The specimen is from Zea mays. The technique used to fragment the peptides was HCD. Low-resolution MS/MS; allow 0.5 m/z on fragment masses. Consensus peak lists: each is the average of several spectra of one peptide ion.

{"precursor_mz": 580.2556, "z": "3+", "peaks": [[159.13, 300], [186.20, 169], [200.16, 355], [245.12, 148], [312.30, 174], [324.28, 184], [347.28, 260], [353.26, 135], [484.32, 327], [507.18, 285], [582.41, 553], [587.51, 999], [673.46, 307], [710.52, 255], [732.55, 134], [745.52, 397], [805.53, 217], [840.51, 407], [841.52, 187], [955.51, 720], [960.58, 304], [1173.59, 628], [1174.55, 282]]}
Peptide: GVYM(ox)VSMDEEVHGNR
How sure: 0.90
Could also be: none close
Mods: oxidation on M4 | Chemical formula: C71H111N21O26S2 | Theoretical neutral mass: 1737.7451 Da | Residues whose order the peaks leave open: G1-Y3, M4-V5, S6-M7, V11-R15
Peak identities: [(582.41, "y5"), (840.51, "y7"), (955.51, "y8"), (1173.59, "y10"), (587.51, "y10^2"), (710.52, "y12^2"), (1174.55, "y10 isotope")]